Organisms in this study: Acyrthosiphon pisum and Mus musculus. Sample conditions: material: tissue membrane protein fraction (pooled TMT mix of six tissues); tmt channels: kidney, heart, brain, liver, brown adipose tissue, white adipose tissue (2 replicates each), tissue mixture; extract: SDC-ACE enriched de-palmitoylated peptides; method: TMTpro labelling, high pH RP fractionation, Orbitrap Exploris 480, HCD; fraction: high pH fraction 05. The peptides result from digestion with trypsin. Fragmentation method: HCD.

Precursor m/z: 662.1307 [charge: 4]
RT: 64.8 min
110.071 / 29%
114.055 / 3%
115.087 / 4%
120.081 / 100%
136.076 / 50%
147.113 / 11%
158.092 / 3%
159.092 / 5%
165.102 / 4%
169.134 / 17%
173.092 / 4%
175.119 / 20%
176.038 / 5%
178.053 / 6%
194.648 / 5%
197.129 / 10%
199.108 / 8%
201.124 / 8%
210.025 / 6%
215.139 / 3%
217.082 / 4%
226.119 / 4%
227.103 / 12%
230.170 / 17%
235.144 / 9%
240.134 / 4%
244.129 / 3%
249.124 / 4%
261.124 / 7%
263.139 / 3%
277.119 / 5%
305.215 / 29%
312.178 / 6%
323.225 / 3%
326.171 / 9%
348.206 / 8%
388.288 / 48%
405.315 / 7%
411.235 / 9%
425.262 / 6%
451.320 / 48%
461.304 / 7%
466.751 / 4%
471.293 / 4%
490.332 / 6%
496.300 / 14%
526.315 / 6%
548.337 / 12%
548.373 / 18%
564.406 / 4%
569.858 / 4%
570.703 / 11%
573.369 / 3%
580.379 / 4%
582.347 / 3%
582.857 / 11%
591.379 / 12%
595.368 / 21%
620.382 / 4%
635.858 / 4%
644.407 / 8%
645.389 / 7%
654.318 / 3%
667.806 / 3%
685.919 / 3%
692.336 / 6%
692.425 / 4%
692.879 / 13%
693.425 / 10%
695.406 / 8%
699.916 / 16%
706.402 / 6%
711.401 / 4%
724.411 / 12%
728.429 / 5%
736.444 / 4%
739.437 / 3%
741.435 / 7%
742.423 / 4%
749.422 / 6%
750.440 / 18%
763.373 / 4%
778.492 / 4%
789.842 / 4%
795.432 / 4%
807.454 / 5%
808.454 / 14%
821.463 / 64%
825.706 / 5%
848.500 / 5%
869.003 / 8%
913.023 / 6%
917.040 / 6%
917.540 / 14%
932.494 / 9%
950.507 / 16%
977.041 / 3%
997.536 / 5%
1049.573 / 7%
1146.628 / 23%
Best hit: (ac)-AFK(tmtpro)DTGK(tmtpro)TPVEPEVAIHR
How sure: confident
Other candidates: none found
Modified residues: acetylation on the N-terminus, a TMTpro tag on K3 and a TMTpro tag on K7 | Theoretical neutral mass: 2644.4834 Da | Precursor mass error: +3.9 ppm | Explained intensity: 55% | Protein match: Small ribosomal subunit protein uS10 (Rps20, P60867) | Position in protein: 2-19 | Observed mass: 2644.494 Da
Annotation:
| m/z | ion |
|---|---|
| 110.071 | immonium H |
| 114.055 | b1 |
| 120.081 | immonium F |
| 158.092 | y1-NH3 |
| 169.134 | PV-CO internal |
| 175.119 | y1 |
| 197.129 | PV internal |
| 199.108 | TP internal |
| 217.082 | DT internal |
| 227.103 | EP internal |
| 261.124 | b2 |
| 305.215 | cleaved tag |
| 312.178 | y2 |
| 326.171 | PVE internal |
| 411.235 | y7^2 |
| 425.262 | y3 |
| 466.751 | y8-H2O^2 |
| 490.332 | GK(tmtpro) internal |
| 496.300 | y4 |
| 548.337 | K(tmtpro)D internal |
| 573.369 | TGK(tmtpro)-H2O internal |
| 580.379 | FK(tmtpro) internal |
| 591.379 | TGK(tmtpro) internal |
| 595.368 | y5 |
| 692.425 | TGK(tmtpro)T internal |
| 693.425 | b3 |
| 695.406 | FK(tmtpro)D internal |
| 699.916 | b7^2 |
| 706.402 | y6-H2O |
| 724.411 | y6 |
| 741.435 | b8-H2O^2 |
| 750.440 | b8^2 |
| 808.454 | b4 |
| 821.463 | y7 |
| 848.500 | b10^2 |
| 869.003 | y13^2 |
| 913.023 | b11^2 |
| 932.494 | y8-H2O |
| 950.507 | y8 |
| 977.041 | y15^2 |
| 1049.573 | y9 |
| 1146.628 | y10 |